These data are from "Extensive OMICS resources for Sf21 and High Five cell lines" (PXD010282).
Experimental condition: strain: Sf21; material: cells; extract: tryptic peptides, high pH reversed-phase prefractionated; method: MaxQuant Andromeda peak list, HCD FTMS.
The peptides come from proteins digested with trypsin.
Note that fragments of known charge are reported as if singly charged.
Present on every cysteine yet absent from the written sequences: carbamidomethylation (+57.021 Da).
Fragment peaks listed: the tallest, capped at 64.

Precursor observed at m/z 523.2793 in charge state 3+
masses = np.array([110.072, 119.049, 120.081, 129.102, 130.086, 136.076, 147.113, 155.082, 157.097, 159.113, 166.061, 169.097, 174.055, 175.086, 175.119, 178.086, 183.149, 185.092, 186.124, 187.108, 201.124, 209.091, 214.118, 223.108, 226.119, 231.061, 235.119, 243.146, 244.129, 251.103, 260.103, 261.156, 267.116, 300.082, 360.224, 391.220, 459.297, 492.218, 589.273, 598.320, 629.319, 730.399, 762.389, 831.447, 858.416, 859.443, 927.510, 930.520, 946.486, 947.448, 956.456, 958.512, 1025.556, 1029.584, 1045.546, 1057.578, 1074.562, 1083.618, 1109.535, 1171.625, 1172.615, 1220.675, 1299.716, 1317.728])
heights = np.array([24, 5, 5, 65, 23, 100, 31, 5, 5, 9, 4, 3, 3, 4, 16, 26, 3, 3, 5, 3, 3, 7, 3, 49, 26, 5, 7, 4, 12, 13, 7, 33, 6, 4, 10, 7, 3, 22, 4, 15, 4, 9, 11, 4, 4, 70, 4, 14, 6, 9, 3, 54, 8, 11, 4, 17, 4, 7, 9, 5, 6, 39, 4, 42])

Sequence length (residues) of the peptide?
13 residues in total.

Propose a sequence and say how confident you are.
YSPHRPIEEVVNK
Confidence in the match: 0.99

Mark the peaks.
imm H at 110.072, y1-H2O at 129.102, y1-NH3 at 130.086, imm Y at 136.076, y1 at 147.113, internal SP-CO at 157.097, internal SP at 185.092, internal VN-CO at 186.124, internal VN at 214.118, a2 at 223.108, internal PH at 235.119, y2-H2O at 243.146, y2-NH3 at 244.129, b2 at 251.103, y2 at 261.156, y3 at 360.224, internal PHR at 391.220, y4 at 459.297, internal PHRPIE at 730.399, y8 at 927.510, y9 at 1083.618, b9 at 1109.535, y10 at 1220.675, y11-H2O at 1299.716, y11 at 1317.728

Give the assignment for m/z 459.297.
Ion: y4. m/z: 459.297. Corresponds to the last 4 residues (VVNK), charge 1+.

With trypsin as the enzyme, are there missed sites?
It has none.

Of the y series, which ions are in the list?
y1, y2, y3, y4, y8, y9, y10 and y11.